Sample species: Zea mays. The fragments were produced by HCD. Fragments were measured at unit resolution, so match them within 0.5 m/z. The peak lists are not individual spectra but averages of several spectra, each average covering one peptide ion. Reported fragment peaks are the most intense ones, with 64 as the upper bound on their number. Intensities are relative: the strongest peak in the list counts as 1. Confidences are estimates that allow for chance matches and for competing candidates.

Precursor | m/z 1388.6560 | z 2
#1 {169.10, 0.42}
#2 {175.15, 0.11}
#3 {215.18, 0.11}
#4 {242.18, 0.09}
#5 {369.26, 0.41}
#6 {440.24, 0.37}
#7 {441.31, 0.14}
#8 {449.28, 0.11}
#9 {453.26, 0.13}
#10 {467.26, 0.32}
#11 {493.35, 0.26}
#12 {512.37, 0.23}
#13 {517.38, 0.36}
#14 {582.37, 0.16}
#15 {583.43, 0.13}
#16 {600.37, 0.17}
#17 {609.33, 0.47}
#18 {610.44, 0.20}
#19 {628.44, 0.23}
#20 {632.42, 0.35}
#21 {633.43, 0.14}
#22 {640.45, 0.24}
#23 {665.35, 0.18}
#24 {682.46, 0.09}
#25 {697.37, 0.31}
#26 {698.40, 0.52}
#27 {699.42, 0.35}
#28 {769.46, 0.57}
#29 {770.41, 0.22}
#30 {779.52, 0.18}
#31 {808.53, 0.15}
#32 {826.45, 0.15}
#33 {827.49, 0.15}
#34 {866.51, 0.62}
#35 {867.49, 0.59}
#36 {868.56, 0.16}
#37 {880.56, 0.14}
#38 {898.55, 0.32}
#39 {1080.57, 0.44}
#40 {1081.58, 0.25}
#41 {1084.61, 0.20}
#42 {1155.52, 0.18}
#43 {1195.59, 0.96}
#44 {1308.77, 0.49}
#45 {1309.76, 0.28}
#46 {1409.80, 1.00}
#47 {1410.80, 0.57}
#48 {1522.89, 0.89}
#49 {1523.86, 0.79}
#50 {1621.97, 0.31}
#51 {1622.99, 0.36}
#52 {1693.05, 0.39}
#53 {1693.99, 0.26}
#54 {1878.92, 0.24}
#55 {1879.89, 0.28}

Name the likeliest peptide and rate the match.
EEEPAAAAEGEAVLTLDVDSFDEAVAK, 0.99

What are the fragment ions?
b2-NH3 at 242.18, b4-H2O at 467.26, y5 at 517.38, b6-H2O at 609.33, b6-H2O M+1 at 610.44, y6 at 632.42, y6 M+1 at 633.43, b7 at 698.40, b8 at 769.46, b8 M+1 at 770.41, y7 at 779.52, y8 at 866.51, b9-H2O at 880.56, b9 at 898.55, y10 at 1080.57, y10 M+1 at 1081.58, b11 at 1084.61, b12 at 1155.52, y11 at 1195.59, y12 at 1308.77, y12 M+1 at 1309.76, y13 at 1409.80, y13 M+1 at 1410.80, y14 at 1522.89, y14 M+1 at 1523.86, y15 at 1621.97, y15 M+1 at 1622.99, y16 at 1693.05, y16 M+1 at 1693.99, y18 at 1878.92, y18 M+1 at 1879.89

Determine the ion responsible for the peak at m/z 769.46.
The peak at m/z 769.46 comes from b8, that is, the first 8 residues (EEEPAAAA), charge 1+.

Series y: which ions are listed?
y5, y6, y7, y8, y10, y11, y12, y13, y14, y15, y16 and y18.